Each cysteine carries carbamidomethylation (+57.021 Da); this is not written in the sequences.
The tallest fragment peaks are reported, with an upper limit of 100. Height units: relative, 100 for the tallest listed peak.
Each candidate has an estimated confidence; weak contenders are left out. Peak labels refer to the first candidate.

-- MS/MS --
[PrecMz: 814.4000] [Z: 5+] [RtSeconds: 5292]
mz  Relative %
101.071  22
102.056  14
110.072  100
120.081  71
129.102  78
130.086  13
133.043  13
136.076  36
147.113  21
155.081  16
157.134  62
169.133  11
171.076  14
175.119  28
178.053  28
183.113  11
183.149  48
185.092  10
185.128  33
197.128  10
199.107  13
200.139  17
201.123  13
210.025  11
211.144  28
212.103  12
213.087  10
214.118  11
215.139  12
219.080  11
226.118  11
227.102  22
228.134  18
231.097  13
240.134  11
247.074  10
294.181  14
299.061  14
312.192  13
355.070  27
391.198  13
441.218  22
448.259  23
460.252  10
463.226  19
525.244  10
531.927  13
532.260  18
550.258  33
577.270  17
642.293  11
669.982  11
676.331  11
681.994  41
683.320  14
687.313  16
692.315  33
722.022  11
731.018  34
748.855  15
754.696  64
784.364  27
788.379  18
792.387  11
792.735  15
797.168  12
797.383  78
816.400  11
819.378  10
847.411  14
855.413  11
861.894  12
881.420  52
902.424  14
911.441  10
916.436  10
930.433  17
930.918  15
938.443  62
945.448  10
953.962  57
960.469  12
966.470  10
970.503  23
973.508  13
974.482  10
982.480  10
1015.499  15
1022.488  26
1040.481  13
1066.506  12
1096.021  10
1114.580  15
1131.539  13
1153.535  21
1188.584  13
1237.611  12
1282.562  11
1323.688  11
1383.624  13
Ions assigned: 175.119 [y1 +R] | 463.226 [y5] | 550.258 [y6 +S] | 687.313 [y7 +H] | 784.364 [y8 +P] | 881.420 [y9 +P] | 441.218 [y9(2+)] | 938.443 [y10 +G] | 1066.506 [y11 +Q] | 1153.535 [y12 +S] | 577.270 [y12(2+)] | 1282.562 [y13 +E] | 1383.624 [y14 +T] | 692.315 [y14(2+)] | 748.855 [y15(2+) +L] | 797.383 [y16(2+) +P] | 531.927 [y16(3+)] | 185.128 [b2 +AL] | 953.962 [b18(2+)] | 1022.488 [b19(2+) +H] | 681.994 [b19(3+)] | 1096.021 [b20(2+) +F] | 731.018 [b20(3+)] | 1131.539 [b21(2+) +A] | 754.696 [b21(3+)] | 792.387 [b22(3+) +L] | 1237.611 [b23(2+) +V] | 525.244 [y11-NH3(2+)] | 683.320 [y14-H2O(2+)] | 788.379 [y16-H2O(2+)] | 532.260 [b11-NH3(2+)] | 945.448 [b18-NH3(2+)] | 157.134 [a2] | 155.081 [GP internal] | 169.133 [VP-CO internal] | 183.113 [LS-H2O internal] | 183.149 [PL-CO internal] | 197.128 [VP internal] | 199.107 [TP internal] | 200.139 [AK internal] | 201.123 [LS internal] | 211.144 [PL internal] | 213.087 [TE-H2O internal] | 214.118 [NV internal] | 215.139 [LT internal] | 227.102 [PE internal] | 231.097 [TE internal] | 294.181 [PLT-H2O internal] | 312.192 [PLT internal] | 101.071 [Imm-Q] | 102.056 [Imm-E] | 110.072 [Imm-H] | 120.081 [Imm-F]
Likeliest peptide: ALSGPEPAKDNVEDRTPEHFALVPLTESQGPPHSGSGSR selected as M+1 [fairly confident]
Elemental formula: C174H272N52O61
Intensity explained: 65%
Cleavages seen: 19 of 38
Source protein: AF4/FMR2 family member 1 (AFF1, P51825)
Species: Homo sapiens
Precursor neutral mass: 4066.964 Da (M+1 peak)
Order not shown by the fragments: A1-L2, S3-E18, G35-S38

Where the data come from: The sample originates from Homo sapiens. The sample: material: peripheral blood mononuclear cells; treatment: inflammatory stimulation; extract: nuclear proteins; method: Q Exactive LC-MS/MS. Enzyme used for proteolysis: trypsin. Fragmentation technique: HCD.